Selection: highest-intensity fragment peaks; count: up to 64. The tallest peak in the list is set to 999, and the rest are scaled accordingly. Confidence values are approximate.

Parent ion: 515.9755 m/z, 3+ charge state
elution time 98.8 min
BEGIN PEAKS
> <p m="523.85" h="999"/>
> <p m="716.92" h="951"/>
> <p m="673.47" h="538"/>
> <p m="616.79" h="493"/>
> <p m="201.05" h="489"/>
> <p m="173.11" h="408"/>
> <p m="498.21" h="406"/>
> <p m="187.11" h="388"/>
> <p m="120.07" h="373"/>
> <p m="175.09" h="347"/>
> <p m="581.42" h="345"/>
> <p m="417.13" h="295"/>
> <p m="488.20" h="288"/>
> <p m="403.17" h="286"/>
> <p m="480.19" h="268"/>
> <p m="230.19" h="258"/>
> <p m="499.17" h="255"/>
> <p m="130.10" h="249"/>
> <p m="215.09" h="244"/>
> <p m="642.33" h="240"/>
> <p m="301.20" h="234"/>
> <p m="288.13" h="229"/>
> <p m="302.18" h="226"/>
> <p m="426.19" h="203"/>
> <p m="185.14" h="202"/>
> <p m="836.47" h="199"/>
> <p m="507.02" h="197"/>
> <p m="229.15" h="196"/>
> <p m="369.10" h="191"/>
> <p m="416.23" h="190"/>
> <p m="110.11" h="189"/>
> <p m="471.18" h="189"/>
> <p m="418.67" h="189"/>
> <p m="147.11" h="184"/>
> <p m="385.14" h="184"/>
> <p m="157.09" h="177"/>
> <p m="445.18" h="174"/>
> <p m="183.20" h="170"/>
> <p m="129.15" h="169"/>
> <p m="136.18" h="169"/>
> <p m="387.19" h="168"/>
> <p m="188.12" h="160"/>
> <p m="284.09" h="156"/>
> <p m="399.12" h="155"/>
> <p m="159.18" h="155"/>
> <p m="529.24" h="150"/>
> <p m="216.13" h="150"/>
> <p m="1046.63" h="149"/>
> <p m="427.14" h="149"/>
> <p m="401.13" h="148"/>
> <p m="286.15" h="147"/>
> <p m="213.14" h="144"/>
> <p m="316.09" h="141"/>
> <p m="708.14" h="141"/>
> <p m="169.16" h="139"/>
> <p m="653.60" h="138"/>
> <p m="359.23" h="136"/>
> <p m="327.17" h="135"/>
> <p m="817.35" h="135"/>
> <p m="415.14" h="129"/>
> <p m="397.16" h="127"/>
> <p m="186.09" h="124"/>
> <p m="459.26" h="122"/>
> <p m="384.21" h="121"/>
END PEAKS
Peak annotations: [(157.09, "y1-H2O+"), (173.11, "a2+"), (175.09, "y1+"), (201.05, "b2+"), (229.15, "y2-NH3+"), (286.15, "a3+ or y3-NH3+"), (385.14, "b4+"), (416.23, "y4+"), (418.67, "y7++"), (523.85, "y9++"), (529.24, "y5+"), (581.42, "y10++"), (616.79, "y11++"), (642.33, "y6+"), (673.47, "y12++"), (716.92, "y13++"), (836.47, "y7+"), (1046.63, "y9+")]
Possible peptides:
1. ISLADPLH(cam)LILGAR (prob. 60%)
2. ISLADPLH(cam)LIIGAR (prob. 15%)

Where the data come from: Cleavage enzyme: trypsin. What were the spectra measured on? Orbitrap Fusion Lumos. Fragment tolerance: 0.5 m/z.